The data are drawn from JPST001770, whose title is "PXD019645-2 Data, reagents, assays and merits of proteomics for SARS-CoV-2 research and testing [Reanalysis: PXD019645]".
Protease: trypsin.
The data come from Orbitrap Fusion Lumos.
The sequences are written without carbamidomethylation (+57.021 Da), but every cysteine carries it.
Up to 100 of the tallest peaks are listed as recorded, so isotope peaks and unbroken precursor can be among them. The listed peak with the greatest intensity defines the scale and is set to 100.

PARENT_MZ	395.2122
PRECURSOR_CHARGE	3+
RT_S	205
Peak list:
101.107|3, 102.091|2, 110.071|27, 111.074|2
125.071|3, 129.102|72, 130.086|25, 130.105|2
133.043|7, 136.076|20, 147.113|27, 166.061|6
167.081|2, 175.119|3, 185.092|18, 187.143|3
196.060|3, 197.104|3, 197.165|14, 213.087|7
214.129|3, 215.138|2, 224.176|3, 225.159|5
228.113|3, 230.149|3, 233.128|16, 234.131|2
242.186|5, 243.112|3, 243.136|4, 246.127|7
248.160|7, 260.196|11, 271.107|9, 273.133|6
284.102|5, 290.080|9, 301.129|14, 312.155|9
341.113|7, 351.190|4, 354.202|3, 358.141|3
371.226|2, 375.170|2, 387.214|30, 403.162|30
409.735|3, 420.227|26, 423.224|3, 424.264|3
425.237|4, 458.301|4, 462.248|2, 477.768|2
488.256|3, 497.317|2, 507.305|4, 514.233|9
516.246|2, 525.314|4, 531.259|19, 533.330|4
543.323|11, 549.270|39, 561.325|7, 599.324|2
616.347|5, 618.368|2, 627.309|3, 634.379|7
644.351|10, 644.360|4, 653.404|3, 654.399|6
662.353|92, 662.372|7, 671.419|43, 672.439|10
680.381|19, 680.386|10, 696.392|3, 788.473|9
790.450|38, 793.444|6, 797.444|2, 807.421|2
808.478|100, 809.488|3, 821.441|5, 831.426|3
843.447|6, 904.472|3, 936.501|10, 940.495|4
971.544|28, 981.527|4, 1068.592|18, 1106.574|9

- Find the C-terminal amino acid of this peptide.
  That is lysine (K).

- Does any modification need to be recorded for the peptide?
  No, none.

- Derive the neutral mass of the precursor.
  Result 1182.615 Da; calc: (m/z − 1.00728) × 3.

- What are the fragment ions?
  808.478 y7; 129.102 y1-H2O; 671.419 y6; 971.544 y8; 147.113 y1; 110.071 Imm-H; 130.086 y1-NH3; 136.076 Imm-Y; 1068.592 y9; 185.092 a2; 213.087 b2; 248.160 y2; 654.399 y6-NH3; 458.301 y4; 351.190 int(HGR); 653.404 y6-H2O; 424.264 int(GRPL); 809.488 y7 iso1; 101.107 Imm-K; 230.149 y2-H2O; 358.141 b3-H2O; 111.074 Imm-H iso1; 130.105 y1-H2O iso1

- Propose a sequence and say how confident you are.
  DPYHGRPLTK
Estimated probability: 99%
Alternatives: none found

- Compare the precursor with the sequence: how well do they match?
  The deviation from the calculated m/z of 395.2121 is +0.2 ppm.